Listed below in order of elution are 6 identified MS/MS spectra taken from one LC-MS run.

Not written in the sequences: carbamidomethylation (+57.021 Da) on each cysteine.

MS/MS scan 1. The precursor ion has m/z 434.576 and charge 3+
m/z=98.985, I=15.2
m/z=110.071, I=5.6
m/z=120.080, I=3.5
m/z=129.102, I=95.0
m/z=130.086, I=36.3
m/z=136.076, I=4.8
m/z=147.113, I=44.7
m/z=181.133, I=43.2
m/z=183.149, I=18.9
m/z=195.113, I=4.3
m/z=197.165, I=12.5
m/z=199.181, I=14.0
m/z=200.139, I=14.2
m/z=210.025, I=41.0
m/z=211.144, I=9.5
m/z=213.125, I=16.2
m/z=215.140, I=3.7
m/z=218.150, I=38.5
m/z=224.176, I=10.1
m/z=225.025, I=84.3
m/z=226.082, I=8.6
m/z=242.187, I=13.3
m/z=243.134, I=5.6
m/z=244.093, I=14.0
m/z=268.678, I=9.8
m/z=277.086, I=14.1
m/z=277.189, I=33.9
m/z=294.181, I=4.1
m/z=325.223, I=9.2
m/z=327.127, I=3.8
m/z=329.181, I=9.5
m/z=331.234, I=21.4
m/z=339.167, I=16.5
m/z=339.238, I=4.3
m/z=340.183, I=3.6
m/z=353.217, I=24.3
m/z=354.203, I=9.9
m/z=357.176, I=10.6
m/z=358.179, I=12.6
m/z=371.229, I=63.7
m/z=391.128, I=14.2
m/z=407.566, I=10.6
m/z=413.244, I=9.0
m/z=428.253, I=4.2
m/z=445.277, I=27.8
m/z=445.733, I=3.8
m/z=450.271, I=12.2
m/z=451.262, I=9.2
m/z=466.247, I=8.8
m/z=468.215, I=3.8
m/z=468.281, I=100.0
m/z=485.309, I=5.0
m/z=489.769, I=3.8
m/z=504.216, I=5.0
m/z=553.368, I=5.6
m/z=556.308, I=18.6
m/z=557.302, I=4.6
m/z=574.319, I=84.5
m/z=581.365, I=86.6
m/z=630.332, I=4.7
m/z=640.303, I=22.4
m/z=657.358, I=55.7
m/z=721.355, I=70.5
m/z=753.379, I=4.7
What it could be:
1. KIEPIM(ox)ENLAK (very strong)
PTMs: oxidation on M6
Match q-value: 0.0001
Assignments:
y_1	147.113
y_2	218.150
y_3	331.234
y_4	445.277
y_5	574.319
y_6	721.355
y_8^2	466.247
b_2	242.187
b_3	371.229
b_4	468.281
b_5	581.365
y_1-H2O	129.102
y_1-NH3	130.086
y_2-H2O	200.139
y_4-NH3	428.253
y_5-H2O	556.308
y_6-CH4SO	657.358
b_2-H2O	224.176
b_3-H2O	353.217
b_3-NH3	354.203
b_4-H2O	450.271
a_5	553.368
prec-CH4SO^3	413.244
internal PI-CO	183.149
internal PI	211.144
internal IE-CO	215.140
internal EN-H2O	226.082
internal IE	243.134
internal EN	244.093
internal M(ox)E	277.086
internal ENL-H2O	339.167
internal ENL	357.176
internal PIM(ox)	358.179
internal M(ox)EN	391.128
internal IM(ox)EN	504.216

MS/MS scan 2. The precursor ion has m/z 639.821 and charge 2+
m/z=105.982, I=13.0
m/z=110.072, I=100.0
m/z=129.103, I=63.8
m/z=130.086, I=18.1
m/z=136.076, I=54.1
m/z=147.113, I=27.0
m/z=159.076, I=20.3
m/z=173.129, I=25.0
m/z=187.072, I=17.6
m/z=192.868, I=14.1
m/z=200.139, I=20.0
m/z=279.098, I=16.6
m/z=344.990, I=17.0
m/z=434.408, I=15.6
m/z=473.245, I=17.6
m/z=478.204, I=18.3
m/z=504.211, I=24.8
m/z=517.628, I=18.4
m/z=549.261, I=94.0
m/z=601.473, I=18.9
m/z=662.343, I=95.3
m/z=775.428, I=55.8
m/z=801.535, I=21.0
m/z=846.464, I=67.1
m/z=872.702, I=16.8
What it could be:
1. GEVM(ox)AILGGSGSGK (strong)
PTMs: oxidation on M4
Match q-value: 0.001
Assignments:
y_1	147.113
y_7	549.261
y_8	662.343
y_9	775.428
y_10	846.464
b_2	187.072
b_5	504.211
y_1-H2O	129.103
y_1-NH3	130.086
a_2	159.076

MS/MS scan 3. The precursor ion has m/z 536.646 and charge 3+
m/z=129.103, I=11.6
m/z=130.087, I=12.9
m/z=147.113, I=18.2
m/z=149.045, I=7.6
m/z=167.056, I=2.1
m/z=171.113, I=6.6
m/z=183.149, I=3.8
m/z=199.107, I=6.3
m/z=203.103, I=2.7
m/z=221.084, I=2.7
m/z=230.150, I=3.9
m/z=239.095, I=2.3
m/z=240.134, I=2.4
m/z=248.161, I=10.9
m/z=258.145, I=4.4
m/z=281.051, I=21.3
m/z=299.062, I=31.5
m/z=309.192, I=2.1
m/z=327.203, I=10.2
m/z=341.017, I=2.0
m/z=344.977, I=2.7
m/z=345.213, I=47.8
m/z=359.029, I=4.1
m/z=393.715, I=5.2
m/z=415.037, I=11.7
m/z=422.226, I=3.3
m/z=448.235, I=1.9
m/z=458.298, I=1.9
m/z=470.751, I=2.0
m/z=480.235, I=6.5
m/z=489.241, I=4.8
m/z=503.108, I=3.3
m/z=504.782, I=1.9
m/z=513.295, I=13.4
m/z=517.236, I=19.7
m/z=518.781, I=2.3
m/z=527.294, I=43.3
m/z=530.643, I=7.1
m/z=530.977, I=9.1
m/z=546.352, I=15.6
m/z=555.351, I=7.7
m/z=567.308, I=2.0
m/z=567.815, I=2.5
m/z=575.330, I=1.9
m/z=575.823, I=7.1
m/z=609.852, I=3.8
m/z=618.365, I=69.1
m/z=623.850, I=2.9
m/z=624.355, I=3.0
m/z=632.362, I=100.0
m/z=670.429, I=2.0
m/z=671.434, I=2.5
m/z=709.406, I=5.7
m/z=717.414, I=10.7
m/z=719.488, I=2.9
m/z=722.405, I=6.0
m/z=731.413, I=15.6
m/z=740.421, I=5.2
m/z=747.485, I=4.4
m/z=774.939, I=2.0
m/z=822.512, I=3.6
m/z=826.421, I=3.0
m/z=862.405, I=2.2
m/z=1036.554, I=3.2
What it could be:
1. RSGSEIRGPIPLPTK (very strong)
PTMs: none
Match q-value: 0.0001
From protein: Small ribosomal subunit protein uS10 (rpsJ, P66328)
Position in protein: 29-43
Assignments:
y_1	147.113
y_2	248.161
y_3	345.213
y_4	458.298
y_5	555.351
y_8	822.512
y_10^2	546.352
b_5	517.236
b_7^2	393.715
b_8^2	422.226
b_9^2	470.751
b_10^2	527.294
b_11^2	575.823
b_12^2	632.362
b_14^2	731.413
y_1-H2O	129.103
y_1-NH3	130.087
y_2-H2O	230.150
y_3-H2O	327.203
y_14-H2O^2	717.414
b_8-NH3	826.421
b_10-NH3	1036.554
b_10-NH3^2	518.781
b_11-NH3^2	567.308
b_12-NH3^2	623.850
b_14-H2O^2	722.405
a_5	489.241
prec-H2O^3	530.643
internal PT-CO	171.113
internal PT	199.107
prec-H2O^3+i	530.977
b_11-NH3^2+i	567.815
b_12-NH3^2+i	624.355

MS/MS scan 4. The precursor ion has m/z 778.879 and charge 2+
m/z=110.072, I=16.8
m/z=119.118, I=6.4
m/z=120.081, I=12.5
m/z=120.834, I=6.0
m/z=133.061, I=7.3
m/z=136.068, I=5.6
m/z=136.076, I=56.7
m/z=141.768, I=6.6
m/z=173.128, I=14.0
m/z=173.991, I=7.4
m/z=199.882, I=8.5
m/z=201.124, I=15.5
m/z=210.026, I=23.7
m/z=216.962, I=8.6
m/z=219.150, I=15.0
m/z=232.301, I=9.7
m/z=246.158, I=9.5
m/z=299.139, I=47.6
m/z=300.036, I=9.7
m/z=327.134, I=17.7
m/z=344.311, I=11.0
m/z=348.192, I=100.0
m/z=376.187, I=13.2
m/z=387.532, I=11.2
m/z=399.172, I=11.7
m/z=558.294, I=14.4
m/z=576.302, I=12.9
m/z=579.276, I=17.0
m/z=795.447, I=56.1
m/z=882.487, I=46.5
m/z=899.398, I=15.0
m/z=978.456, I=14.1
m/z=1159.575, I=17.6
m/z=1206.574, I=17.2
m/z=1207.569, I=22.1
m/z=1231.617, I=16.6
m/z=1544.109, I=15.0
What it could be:
1. YYAGGYSPQPINAR (strong)
PTMs: none
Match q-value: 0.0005
Assignments:
y_2	246.158
y_7	795.447
y_8	882.487
y_11	1159.575
b_2	327.134
a_2	299.139
imm Y	136.076

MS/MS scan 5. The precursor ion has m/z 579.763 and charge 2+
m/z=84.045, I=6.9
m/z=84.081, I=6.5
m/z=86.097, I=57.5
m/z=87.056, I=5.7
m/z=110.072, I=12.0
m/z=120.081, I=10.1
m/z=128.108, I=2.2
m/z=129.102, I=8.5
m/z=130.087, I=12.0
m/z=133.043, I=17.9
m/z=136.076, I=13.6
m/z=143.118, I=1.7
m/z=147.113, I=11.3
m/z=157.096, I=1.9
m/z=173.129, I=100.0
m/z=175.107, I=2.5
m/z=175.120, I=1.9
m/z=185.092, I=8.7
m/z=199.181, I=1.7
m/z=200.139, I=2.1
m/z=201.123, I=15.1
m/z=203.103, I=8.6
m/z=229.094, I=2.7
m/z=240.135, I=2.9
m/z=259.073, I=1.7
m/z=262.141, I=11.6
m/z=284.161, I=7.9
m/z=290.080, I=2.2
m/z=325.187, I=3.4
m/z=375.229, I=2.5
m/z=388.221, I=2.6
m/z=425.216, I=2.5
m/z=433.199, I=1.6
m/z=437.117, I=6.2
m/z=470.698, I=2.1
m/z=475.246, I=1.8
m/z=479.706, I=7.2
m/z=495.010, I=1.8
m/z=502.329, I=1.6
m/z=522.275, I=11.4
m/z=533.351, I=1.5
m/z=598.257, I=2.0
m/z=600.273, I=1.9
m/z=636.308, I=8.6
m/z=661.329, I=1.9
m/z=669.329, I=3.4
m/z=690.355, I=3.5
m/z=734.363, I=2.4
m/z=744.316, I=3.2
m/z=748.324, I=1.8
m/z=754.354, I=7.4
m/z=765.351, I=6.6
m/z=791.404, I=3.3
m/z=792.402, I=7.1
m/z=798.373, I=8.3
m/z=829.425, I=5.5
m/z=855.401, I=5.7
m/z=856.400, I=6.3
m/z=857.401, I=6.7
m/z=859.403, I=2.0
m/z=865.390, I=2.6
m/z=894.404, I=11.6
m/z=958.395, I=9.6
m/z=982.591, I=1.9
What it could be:
1. SLCEM(ox)FIDK (very strong)
PTMs: oxidation on M5
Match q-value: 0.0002
Assignments:
y_1	147.113
y_2	262.141
y_3	375.229
y_5	669.329
y_6	798.373
y_7	958.395
y_7^2	479.706
b_2	201.123
y_1-H2O	129.102
y_1-NH3	130.087
y_7-CH4SO	894.404
y_7-H2O^2	470.698
a_2	173.129
internal CE	290.080
internal CEM(ox)	437.117
imm E-H2O	84.045
imm K-NH3	84.081
imm L/I	86.097
imm F	120.081
imm C(cam)	133.043

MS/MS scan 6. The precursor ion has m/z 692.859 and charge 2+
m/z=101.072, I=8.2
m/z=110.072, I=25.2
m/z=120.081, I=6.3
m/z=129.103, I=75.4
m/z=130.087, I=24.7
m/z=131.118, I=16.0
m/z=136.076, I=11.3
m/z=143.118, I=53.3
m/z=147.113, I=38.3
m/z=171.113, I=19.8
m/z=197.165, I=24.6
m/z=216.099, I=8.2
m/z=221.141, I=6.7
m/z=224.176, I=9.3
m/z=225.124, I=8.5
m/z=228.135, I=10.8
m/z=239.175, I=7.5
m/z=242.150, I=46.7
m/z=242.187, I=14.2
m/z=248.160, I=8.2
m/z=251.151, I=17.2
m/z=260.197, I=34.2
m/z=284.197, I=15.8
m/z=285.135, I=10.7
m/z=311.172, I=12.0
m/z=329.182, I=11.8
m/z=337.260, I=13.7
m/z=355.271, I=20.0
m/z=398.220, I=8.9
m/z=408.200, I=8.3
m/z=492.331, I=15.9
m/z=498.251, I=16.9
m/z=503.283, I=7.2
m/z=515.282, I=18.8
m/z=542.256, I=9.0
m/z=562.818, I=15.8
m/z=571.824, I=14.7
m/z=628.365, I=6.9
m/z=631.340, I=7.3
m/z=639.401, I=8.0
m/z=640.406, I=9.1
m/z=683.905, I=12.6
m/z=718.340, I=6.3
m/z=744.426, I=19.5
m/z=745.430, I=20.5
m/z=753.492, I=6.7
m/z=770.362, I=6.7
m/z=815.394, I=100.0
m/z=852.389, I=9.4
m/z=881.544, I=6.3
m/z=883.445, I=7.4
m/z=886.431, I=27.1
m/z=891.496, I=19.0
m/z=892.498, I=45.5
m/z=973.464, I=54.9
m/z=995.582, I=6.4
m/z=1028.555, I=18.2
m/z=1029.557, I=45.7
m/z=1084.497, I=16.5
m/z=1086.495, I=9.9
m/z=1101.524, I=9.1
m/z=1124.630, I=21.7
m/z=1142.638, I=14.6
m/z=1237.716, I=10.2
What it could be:
1. GILQSAPGYSYTK (very strong)
PTMs: none
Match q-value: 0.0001
Assignments:
y_1	147.113
y_2	248.160
y_6	718.340
y_7	815.394
y_7^2	408.200
y_8	886.431
y_9	973.464
y_10	1101.524
b_2	171.113
b_3	284.197
y_1-H2O	129.103
y_1-NH3	130.087
y_10-NH3	1084.497
y_10-H2O^2	542.256
a_2	143.118
internal LQS-H2O	311.172
internal LQS	329.182
imm Q	101.072
imm Y	136.076
Probable second peptide in the scan: KLIHFLQNELK (2+), giving b_2 242.187, y_2 260.197, b_3 355.271, b_4 492.331, y_4 503.283, y_5 631.340, b_5 639.401, y_6 744.426, y_7 891.496, y_8 1028.555

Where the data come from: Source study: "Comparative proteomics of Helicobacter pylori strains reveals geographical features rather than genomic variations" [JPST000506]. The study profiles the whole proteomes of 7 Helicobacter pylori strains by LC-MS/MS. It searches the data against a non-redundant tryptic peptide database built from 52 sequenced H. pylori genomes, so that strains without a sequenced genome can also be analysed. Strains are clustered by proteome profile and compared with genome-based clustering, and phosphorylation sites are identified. Recorded for this sample: organism: Helicobacter pylori. The digest was prepared with trypsin.